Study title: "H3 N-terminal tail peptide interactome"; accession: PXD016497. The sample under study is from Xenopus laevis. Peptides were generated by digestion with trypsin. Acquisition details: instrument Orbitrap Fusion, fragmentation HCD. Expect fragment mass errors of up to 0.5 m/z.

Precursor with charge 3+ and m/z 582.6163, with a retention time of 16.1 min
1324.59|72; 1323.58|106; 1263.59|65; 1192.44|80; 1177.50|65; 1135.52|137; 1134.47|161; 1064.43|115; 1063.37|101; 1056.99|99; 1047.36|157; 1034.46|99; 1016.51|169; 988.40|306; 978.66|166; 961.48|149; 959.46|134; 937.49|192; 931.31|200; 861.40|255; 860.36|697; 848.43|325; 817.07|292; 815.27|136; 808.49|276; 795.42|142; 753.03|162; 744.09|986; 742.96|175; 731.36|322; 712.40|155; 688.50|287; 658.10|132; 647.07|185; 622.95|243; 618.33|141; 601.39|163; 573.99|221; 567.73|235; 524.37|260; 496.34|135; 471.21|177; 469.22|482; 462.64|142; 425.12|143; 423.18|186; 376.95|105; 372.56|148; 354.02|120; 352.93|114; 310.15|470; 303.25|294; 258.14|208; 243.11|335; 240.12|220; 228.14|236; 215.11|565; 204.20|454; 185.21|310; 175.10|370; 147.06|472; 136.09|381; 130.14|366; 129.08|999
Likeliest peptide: IEQLQSHENEDIYK
Certainty: 0.99
Elemental formula: C75H116N20O28
Order not fixed by the main ion series: L4-Q5, H7-D11
Fragment matches: {"y1 +K": 147.06, "y2 +Y": 310.15, "y3 +I": 423.18, "y8": 1047.36, "y8 2+": 524.37, "y9 +S": 1134.47, "y9 2+": 567.73, "y11 2+ +LQ": 688.50, "y13 2+ +EQ": 817.07, "b2 +IE": 243.11, "b11": 1323.58, "y1-H2O": 129.08, "y10-H2O 2+": 622.95, "a2": 215.11, "imm Y": 136.09, "y9 iso1": 1135.52, "b11 iso1": 1324.59}